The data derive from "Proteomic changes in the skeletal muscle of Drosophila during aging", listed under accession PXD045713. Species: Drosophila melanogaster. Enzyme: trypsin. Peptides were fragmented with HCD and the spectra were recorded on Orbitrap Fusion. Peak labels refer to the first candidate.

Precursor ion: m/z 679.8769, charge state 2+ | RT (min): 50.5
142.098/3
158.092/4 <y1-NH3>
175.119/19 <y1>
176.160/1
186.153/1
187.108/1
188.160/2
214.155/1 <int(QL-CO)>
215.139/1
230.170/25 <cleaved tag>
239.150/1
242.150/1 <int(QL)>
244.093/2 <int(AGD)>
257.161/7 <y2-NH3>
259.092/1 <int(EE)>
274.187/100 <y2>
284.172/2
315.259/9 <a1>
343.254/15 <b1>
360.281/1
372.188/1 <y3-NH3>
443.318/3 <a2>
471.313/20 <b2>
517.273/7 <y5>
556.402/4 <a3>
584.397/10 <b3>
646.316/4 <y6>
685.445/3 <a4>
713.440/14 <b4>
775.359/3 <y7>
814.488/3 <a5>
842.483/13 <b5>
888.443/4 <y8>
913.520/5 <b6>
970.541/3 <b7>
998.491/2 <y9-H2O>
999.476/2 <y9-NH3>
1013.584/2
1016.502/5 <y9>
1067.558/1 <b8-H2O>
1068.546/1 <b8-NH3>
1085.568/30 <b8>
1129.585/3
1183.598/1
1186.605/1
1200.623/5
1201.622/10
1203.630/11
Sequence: [+229.1629]-LQLEEAGDVR
Assignment confidence: confident
Competing matches: none
Calculated mass: 1357.7404 Da; Intensity explained: 87%; Protein's organism: Drosophila melanogaster; Neutral mass: 1357.739 Da; Residues the ladder does not order: none